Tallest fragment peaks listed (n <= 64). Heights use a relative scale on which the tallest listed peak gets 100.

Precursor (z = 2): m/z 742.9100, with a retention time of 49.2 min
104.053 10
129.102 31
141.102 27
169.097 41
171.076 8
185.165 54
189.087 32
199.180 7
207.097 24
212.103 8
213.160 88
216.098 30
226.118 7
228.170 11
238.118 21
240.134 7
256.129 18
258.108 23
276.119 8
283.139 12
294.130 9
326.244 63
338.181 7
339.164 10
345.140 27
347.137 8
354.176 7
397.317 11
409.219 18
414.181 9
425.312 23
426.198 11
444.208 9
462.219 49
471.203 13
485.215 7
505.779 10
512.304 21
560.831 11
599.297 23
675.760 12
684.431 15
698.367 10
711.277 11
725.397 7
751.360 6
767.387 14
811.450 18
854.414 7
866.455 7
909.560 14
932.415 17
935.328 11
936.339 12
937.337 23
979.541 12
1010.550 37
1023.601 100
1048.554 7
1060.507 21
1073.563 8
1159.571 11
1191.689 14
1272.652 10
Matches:
* VLLVKPAGMNPASTS (0.99)
Modified residues: none | Chemical formula: C65H113N17O20S | Theoretical neutral mass: 1483.8069 Da | Precursor mass error: -0.9 ppm | Explained intensity: 63% | Backbone bonds with an ion: 9 of 14 | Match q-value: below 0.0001 | Precursor neutral mass: 1483.805 Da | Residues whose order the peaks leave open: V1-L2, P6-M9, T14-S15
Matched peaks: b10 (1023.601), b2 (213.160), b3 (326.244), a2 (185.165), y5 (462.219), int(PA) (169.097), y2-H2O (189.087), int(PA-CO) (141.102), y2 (207.097), b4 (425.312), int(PAS-H2O) (238.118), b10(2+) (512.304), y11 (1060.507), int(PAS) (256.129), y10 (932.415), b9 (909.560), b12 (1191.689), int(PAGMN) (471.203), int(NPA) (283.139), a4 (397.317), y12 (1159.571), b11(2+) (560.831), int(VK) (228.170), immonium M (104.053), y13 (1272.652), y3 (294.130), int(MNPA) (414.181), y5-H2O (444.208), int(NP) (212.103), y3-H2O (276.119), int(PAG) (226.118)

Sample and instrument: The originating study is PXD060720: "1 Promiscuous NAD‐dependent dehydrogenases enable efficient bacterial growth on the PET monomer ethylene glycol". The analysed material came from Paracoccus denitrificans SD1. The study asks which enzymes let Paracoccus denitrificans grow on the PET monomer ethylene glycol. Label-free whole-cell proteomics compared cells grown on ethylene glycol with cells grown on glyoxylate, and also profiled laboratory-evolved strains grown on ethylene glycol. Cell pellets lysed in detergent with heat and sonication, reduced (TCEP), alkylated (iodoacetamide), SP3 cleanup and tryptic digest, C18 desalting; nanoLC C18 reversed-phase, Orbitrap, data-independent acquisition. Sample details: material: cells. The enzyme used for digestion was trypsin. Fragment spectra were generated by HCD and measured on Orbitrap Exploris 480.